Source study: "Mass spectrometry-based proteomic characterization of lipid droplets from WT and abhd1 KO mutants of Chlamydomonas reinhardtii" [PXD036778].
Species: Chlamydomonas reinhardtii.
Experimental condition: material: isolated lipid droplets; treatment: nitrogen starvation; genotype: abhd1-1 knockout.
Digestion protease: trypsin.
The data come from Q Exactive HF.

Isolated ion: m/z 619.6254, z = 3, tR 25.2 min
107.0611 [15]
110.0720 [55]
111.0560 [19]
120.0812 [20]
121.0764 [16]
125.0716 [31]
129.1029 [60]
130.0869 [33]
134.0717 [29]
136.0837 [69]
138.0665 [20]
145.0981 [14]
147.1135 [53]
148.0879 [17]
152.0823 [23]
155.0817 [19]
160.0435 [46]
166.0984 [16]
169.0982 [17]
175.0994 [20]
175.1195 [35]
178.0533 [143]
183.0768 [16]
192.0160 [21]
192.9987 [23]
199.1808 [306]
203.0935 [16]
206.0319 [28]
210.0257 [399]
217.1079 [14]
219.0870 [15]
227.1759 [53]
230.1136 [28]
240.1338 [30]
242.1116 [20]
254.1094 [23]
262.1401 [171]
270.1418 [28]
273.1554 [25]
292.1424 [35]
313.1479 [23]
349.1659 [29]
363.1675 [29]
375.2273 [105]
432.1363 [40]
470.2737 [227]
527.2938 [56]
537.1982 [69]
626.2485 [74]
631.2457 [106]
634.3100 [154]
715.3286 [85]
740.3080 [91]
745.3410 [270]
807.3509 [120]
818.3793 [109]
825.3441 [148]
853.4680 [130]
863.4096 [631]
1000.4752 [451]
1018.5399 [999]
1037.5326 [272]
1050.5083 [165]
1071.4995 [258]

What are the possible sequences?
IISDNDQAHTQGSDIDK (0.99)

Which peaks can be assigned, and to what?
110.0720	imm H
129.1029	y1-H2O+
130.0869	y1-NH3+
147.1135	y1+
199.1808	a2+
227.1759	b2+
262.1401	y2+
375.2273	y3+
432.1363	internal SDND
634.3100	y6+
745.3410	y7-NH3+
807.3509	y15-NH3++
863.4096	y8+
1000.4752	y9+
1071.4995	y10+

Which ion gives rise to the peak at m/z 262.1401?
What appears at m/z 262.1401 is y2+, namely the last 2 residues (DK), charge 1+.

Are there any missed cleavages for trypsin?
No missed sites.

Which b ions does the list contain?
b2.

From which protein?
Mitochondrial cardiolipin hydrolase (CHLREDRAFT_190403, A8IW99), residues 135 to 151.